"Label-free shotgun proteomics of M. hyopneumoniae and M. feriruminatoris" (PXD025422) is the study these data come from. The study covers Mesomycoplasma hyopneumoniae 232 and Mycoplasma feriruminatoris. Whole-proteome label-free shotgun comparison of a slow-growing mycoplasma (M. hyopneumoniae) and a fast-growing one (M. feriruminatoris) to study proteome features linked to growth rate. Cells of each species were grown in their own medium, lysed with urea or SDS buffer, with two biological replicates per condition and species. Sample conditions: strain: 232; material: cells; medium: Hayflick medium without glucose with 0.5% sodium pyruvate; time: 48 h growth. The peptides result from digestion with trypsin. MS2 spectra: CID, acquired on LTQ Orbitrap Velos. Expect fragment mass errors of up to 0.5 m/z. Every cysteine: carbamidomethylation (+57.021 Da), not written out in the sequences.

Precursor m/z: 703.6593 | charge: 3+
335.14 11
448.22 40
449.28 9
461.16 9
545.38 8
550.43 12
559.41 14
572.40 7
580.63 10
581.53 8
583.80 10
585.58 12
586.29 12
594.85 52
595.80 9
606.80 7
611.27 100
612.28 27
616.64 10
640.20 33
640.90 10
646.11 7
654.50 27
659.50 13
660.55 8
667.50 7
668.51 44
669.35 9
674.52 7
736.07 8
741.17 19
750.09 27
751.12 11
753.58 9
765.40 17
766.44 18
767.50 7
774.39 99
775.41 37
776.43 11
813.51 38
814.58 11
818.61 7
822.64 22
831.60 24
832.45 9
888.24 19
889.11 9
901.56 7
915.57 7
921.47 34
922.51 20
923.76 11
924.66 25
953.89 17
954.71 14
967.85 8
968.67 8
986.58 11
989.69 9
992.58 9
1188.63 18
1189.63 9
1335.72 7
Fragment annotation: 335.14 y2 +CR, 448.22 y3 +L, 611.27 y4 +Y, 774.39 y5 +Y, 921.47 y6 +F, 992.58 y7 +A, 753.58 y12^2, 953.89 y15^2 +YTH, 989.69 y16^2 +A, 901.56 b8, 559.41 b10^2 +SE, 1188.63 b11 +A, 594.85 b11^2, 1335.72 b12 +F, 668.51 b12^2, 750.09 b13^2 +Y, 831.60 b14^2 +Y, 888.24 b15^2 +L, 967.85 b16^2 +C, 550.43 b10-H2O^2, 659.50 b12-H2O^2, 449.28 y3 iso1, 612.28 y4 iso1, 775.41 y5 iso1, 922.51 y6 iso1, 1189.63 b11 iso1
Best match: MAYTHPSLSEAFYYLCR
Estimated confidence: secure
Modifications: only the fixed ones; Molecular formula: C96H137N23O27S2; Precursor error: +3.1 ppm; Explained intensity: 59%; Backbone bonds with an ion: 11 of 16; Order not fixed by the main ion series: Y3-H5, P6-L8, S9-E10